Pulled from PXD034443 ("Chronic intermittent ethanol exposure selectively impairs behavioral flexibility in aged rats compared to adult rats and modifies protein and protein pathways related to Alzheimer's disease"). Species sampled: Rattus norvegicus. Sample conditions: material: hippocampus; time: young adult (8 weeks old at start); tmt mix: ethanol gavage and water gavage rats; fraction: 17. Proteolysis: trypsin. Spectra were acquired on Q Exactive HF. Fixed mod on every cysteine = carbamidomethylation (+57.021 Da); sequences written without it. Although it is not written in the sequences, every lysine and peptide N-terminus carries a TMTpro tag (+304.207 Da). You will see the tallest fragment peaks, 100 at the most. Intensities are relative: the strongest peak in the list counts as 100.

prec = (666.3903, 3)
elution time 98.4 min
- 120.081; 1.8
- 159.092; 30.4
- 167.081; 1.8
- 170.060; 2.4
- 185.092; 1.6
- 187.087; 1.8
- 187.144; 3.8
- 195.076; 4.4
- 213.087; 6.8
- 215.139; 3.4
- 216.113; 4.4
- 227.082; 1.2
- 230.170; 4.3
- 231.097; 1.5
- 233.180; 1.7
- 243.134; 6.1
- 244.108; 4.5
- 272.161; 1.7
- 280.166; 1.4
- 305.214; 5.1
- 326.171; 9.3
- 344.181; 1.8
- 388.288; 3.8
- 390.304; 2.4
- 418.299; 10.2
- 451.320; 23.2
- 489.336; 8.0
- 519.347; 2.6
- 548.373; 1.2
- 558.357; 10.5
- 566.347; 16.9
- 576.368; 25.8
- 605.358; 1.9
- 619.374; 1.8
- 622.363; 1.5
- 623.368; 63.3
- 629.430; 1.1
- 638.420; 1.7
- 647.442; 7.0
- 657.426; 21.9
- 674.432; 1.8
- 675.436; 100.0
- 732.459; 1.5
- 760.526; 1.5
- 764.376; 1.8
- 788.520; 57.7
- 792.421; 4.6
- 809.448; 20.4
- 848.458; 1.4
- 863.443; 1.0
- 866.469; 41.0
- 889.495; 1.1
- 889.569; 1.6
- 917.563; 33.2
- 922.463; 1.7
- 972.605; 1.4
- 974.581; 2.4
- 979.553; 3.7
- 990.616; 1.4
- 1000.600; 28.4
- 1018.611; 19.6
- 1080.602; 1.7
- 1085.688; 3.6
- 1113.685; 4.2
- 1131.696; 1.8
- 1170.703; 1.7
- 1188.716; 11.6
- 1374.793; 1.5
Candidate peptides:
#1 IASVIETLGWGDK - 99%
Modifications: only the fixed ones
Calculated monoisotopic mass: 1996.1490 Da
Error: +0.0 ppm
Share of listed intensity explained: 92%
Precursor neutral mass: 1996.149 Da
Order taken from the database: none
Ion assignments:
immonium W: 159.09
TL-CO internal: 187.14
ET-H2O internal: 213.09
TL internal: 215.14
GW-CO internal: 216.11
ET internal: 231.10
IE internal: 243.13
GW internal: 244.11
TLG internal: 272.16
tag ion: 305.21
IET-H2O internal: 326.17
IET internal: 344.18
a1: 390.30
b1: 418.30
y1: 451.32
b2: 489.34
a3: 548.37
b3-H2O: 558.36
y2: 566.35
b3: 576.37
y3-H2O: 605.36
y3: 623.37
a4: 647.44
b4-H2O: 657.43
b4: 675.44
a5: 760.53
b5: 788.52
y4-NH3: 792.42
y4: 809.45
y5-H2O: 848.46
y5: 866.47
a6: 889.57
b6: 917.56
y6: 979.55
a7: 990.62
b7-H2O: 1000.60
b7: 1018.61
y7: 1080.60
b8-H2O: 1113.69
b8: 1131.70
b9-H2O: 1170.70
b9: 1188.72
b10: 1374.79